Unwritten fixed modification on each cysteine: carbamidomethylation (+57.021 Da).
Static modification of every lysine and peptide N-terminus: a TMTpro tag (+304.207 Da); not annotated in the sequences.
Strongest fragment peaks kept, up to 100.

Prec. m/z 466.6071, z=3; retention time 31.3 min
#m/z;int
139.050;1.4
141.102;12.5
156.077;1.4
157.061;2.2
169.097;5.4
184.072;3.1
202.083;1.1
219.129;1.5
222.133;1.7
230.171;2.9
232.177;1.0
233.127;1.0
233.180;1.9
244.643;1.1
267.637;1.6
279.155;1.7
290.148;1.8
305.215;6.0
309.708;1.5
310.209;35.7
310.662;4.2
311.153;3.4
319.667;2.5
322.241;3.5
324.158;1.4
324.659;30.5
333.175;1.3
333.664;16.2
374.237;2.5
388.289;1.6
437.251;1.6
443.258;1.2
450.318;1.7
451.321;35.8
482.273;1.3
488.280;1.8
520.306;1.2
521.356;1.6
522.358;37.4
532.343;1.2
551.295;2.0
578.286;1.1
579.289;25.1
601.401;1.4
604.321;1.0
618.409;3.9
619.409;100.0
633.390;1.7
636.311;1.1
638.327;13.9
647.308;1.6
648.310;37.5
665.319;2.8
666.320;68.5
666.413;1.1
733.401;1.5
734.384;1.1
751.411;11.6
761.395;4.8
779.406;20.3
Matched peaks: 619.409: y3, 666.320: b3, 648.310: b3-H2O, 522.358: y2, 451.321: y1, 310.209: y3²⁺, 579.289: b2, 779.406: b4, 638.327: a3, 141.102: internal PA-CO, 751.411: a4, 305.215: whole tag, 169.097: internal PA, 761.395: b4-H2O, 184.072: internal NS-H2O, 551.295: a2, 437.251: a1, 601.401: y3-H2O, 202.083: internal NS
Top hit: CNSLPAK
Estimated confidence: 98%
Theoretical neutral mass: 1396.7994 Da | Error: +0.1 ppm | Backbone bonds with an ion: 5 of 6 | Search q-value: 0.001 | Order not shown by the fragments: C1-N2

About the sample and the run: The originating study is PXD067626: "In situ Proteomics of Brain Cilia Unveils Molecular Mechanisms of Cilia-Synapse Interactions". This sample is of Mus musculus origin. Recorded for this sample: extract: streptavidin-enriched biotinylated proteins; fraction: fraction 8. Enzyme used for proteolysis: trypsin. Frag. method: HCD.